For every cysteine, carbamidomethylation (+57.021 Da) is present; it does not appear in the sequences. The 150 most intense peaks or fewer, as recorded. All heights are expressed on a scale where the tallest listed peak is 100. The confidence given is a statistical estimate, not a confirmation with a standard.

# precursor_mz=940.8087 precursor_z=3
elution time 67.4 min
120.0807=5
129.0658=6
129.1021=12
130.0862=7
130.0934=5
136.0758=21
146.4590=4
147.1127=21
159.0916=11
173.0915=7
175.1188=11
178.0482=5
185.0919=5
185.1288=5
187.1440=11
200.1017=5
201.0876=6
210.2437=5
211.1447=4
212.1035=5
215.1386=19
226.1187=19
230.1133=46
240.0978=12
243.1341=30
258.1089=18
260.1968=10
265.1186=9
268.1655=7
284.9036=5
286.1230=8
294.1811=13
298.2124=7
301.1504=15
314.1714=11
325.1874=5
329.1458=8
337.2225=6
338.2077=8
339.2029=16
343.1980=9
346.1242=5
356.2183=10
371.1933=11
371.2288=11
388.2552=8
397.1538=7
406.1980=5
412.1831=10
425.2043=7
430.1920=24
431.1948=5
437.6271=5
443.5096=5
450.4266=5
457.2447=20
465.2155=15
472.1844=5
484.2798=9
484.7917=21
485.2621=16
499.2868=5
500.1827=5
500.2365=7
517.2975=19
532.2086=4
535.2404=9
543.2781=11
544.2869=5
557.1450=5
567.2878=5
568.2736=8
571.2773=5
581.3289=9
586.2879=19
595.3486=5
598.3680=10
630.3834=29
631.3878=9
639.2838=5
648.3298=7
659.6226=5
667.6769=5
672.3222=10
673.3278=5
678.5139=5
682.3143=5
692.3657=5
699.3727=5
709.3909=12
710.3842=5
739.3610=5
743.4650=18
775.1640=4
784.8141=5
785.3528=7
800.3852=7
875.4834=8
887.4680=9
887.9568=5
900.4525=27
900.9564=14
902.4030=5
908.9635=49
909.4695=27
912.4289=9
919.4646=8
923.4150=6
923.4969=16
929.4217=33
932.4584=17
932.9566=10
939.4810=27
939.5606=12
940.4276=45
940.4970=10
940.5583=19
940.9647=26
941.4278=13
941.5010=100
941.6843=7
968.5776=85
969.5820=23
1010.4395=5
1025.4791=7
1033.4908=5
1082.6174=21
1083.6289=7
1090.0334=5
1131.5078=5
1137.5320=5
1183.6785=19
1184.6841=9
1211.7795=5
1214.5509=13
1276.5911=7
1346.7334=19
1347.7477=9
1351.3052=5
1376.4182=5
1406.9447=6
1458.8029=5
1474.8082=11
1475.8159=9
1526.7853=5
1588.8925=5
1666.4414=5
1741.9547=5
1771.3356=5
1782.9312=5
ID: TQAEIEQEMATLQYTNPQLLEQLK selected as M+1
Confidence: probable
Elemental formula: C122H199N31O43S
Bond coverage: 18 of 23
Species: Homo sapiens
Precursor neutral mass: 2819.404 Da (M+1 peak)
Stretches of unproven order: T1-Q2, M9-A10, T11-Q13, P17-Q18
Annotation:
m/z 129.1021: y1-H2O
m/z 130.0862: y1-NH3
m/z 136.0758: Imm-Y
m/z 147.1127: y1
m/z 173.0915: internal AT
m/z 187.1440: internal TL-CO
m/z 200.1017: internal QA
m/z 201.0876: internal AE
m/z 212.1035: b2-H2O
m/z 215.1386: internal TL
m/z 226.1187: internal PQ
m/z 230.1133: b2
m/z 240.0978: internal EQ-H2O
m/z 243.1341: internal EI
m/z 258.1089: internal EQ
m/z 260.1968: y2
m/z 265.1186: internal YT
m/z 301.1504: b3
m/z 314.1714: internal AEI
m/z 325.1874: internal TLQ-H2O
m/z 329.1458: internal QAE
m/z 338.2077: internal LLE-H2O
m/z 339.2029: internal PQL
m/z 343.1980: internal TLQ
m/z 356.2183: internal LLE
m/z 371.1933: internal IEQ
m/z 371.2288: y3-NH3
m/z 388.2552: y3
m/z 412.1831: b4-H2O
m/z 430.1920: b4
m/z 431.1948: b4 M+1
m/z 484.2798: internal QLLE
m/z 484.7917: y8++
m/z 499.2868: y4-H2O
m/z 500.2365: internal EIEQ
m/z 517.2975: y4
m/z 543.2781: b5
m/z 581.3289: internal PQLLE
m/z 630.3834: y5
m/z 631.3878: y5 M+1
m/z 672.3222: b6
m/z 673.3278: b6 M+1
m/z 709.3909: internal PQLLEQ
m/z 743.4650: y6
m/z 800.3852: b7
m/z 929.4217: b8
m/z 968.5776: y8
m/z 969.5820: y8 M+1
m/z 1082.6174: y9
m/z 1083.6289: y9 M+1
m/z 1131.5078: b10
m/z 1183.6785: y10
m/z 1184.6841: y10 M+1
m/z 1346.7334: y11
m/z 1347.7477: y11 M+1
m/z 1741.9547: y15-H2O

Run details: The sample was sourced from Homo sapiens. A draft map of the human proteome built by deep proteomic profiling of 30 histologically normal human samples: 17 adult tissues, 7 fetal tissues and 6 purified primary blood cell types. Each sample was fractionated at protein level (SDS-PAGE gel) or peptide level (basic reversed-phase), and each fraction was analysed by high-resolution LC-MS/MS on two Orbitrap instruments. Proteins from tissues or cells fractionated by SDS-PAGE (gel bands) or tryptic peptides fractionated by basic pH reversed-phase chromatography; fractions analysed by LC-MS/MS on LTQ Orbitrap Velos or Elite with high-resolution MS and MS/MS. The sample: clinical group: histologically normal; time: adult; material: monocytes; extract: basic reversed-phase peptide fractionation; method: basic reversed-phase fractionation, LTQ Orbitrap Elite; fraction: 13. The protease here was trypsin. The fragmentation method was HCD.